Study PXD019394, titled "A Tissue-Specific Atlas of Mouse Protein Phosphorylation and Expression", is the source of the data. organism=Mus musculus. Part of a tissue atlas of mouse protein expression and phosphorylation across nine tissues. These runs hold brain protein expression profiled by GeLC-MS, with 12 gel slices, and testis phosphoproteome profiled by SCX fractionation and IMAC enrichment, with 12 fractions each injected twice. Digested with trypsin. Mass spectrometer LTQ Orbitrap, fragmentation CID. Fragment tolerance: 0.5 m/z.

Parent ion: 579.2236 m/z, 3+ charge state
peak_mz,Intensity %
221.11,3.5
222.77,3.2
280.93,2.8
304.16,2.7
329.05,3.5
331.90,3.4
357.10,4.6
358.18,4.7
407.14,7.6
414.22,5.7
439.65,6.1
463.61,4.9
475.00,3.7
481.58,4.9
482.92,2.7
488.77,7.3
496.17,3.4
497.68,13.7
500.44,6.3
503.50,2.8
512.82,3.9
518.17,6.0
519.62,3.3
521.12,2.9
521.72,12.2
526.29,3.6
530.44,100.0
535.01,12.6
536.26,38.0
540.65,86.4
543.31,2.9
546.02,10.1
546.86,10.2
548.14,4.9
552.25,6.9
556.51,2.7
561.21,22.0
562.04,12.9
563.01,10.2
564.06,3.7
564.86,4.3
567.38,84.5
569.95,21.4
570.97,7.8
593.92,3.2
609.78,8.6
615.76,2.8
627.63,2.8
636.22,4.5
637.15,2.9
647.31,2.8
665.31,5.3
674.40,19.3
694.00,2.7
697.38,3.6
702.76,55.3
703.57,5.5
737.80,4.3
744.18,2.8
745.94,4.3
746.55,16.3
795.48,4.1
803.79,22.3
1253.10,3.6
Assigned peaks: [(488.77, "y7++"), (546.02, "y8++ +N"), (609.78, "y9++ +Q"), (674.40, "y10++ +E"), (702.76, "y11++ +G"), (746.55, "y12++ +S"), (803.79, "y13++ +D"), (536.26, "y13+++"), (518.17, "b5+"), (561.21, "y9-H3PO4++"), (697.38, "y12-H3PO4++"), (530.44, "y13-H2O+++"), (304.16, "a3+"), (546.86, "prec-H3PO4+++")]
Top candidate: [+42.0106]-SDSGEQNYGERES[+79.9663]R
Probability: 98%
Chemical formula: C64H99N22O33P; Theoretical neutral mass: 1734.6483 Da; Precursor mass error: +0.4 ppm; Intensity explained: 43%; Backbone bonds with an ion: 7 of 13; Protein's organism: Mus musculus; Order not shown by the fragments: Y8-R14